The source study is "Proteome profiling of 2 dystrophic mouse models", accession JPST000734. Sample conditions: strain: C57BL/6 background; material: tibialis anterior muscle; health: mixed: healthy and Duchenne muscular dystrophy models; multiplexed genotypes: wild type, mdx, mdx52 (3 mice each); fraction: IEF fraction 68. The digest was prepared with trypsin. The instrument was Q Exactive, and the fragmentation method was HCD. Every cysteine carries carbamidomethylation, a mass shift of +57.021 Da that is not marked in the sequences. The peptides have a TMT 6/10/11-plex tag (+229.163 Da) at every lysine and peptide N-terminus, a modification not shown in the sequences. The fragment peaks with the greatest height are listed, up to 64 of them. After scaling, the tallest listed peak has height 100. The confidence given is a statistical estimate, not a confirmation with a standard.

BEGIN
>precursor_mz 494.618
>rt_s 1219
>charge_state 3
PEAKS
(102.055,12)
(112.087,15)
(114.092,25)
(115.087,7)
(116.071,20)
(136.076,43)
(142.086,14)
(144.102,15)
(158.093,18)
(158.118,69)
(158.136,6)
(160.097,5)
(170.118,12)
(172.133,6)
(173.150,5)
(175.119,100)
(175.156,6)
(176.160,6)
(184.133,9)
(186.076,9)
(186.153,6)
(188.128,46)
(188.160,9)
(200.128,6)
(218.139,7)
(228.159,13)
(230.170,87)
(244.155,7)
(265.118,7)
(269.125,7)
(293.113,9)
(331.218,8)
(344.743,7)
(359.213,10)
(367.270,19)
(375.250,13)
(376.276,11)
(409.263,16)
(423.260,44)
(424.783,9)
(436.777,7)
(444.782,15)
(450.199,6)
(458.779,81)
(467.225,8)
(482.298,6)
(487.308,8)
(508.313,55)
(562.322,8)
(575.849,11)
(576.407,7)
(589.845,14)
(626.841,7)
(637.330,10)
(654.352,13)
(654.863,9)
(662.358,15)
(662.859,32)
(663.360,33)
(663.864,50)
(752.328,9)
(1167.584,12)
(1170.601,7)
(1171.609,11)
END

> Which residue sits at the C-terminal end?
R = arginine.

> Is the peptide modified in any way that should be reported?
No modification to report.

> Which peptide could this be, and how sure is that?
EKEAVYER (98%)

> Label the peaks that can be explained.
- 175.119: y1
- 230.170: cleaved tag
- 458.779: b4(2+)
- 508.313: b5(2+)
- 423.260: b3(2+)
- 136.076: Y immonium
- 158.093: y1-NH3
- 112.087: R-NH3 immonium
- 589.845: b6(2+)
- 102.055: E immonium
- 637.330: y5
- 359.213: b1
- 467.225: y3
- 331.218: a1
- 562.322: y7(2+)
- 450.199: y3-NH3

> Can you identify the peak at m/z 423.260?
m/z 423.260: b3(2+), the first 3 residues (EKE), charge 2+.

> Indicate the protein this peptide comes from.
Titin (Ttn, A2ASS6), residues 9939 to 9946.